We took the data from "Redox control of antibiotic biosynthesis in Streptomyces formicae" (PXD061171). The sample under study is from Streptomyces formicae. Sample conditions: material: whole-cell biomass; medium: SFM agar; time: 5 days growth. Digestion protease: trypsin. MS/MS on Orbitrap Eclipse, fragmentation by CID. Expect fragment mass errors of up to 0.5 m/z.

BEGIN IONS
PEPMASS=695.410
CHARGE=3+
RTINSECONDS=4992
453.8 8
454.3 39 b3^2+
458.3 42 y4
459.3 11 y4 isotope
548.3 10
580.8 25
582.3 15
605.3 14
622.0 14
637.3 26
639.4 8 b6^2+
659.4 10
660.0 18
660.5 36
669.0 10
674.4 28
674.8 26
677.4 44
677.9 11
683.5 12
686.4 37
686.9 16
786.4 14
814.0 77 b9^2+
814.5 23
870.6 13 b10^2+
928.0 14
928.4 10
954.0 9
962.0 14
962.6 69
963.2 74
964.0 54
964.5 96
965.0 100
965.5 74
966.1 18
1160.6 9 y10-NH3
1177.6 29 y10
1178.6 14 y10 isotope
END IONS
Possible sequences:
1. (+304.21)-GLK(+304.21)PSWYADLVAR, probability 90%
Modified residues: a TMTpro tag on the N-terminus and a TMTpro tag on K3
Formula: C85[13C]14H156N20[15N]4O24
Monoisotopic mass: 2083.2075 Da
Explained intensity: 21%
Bonds covered: 4 of 12
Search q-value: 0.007
Organism: Streptomyces formicae
Measured neutral mass: 2083.208 Da